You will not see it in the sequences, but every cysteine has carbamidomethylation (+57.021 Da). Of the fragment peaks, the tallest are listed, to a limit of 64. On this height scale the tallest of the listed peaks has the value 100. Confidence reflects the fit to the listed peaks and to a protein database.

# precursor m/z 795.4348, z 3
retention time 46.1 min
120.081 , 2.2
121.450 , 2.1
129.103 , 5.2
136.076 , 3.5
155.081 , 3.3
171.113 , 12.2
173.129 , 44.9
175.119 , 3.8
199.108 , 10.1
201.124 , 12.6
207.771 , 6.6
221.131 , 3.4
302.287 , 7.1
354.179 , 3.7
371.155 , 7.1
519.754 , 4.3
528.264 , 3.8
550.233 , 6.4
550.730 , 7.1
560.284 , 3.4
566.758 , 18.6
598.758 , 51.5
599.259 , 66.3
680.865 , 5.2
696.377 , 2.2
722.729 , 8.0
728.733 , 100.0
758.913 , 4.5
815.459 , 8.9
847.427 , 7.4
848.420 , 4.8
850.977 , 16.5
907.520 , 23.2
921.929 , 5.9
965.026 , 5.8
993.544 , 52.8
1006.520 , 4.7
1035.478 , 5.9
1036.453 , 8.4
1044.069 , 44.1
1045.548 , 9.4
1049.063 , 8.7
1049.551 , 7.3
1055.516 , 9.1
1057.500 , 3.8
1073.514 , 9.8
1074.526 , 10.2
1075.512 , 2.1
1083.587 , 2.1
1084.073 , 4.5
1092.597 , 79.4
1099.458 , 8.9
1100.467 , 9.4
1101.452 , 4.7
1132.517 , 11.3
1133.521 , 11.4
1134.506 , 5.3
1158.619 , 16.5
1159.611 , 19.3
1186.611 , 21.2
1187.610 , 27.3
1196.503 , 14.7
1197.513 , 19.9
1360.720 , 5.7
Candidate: TVPTGDLALRPGTVSGYEIKGPR
Chance of being right: 99%
Molecular formula: C105H174N30O33
Mass error: -1.4 ppm
Share of listed intensity explained: 46%
Protein match: Periaxin (PRX, Q9BXM0)
Order taken from the database: T1-V2, P11-P22
Peak annotations:
ion	m/z
Y immonium	136.076
a2	173.129
y1	175.119
b2	201.124
int(PTGD)	371.155
y13^2	680.865
y20^3	696.377
y21^3	728.733
y14^2	758.913
y15^2	815.459
y16^2	850.977
y17^2	907.520
y18^2	965.026
y19^2	993.544
y20^2	1044.069
y21-18^2	1083.587
y21-17^2	1084.073
y21^2	1092.597
y13	1360.720

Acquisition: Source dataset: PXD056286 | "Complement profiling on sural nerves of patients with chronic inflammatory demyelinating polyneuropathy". Taxon: Homo sapiens. Recorded for this sample: material: sural nerve. Digested with trypsin. Recorded with HCD fragmentation (instrument: Q Exactive HF).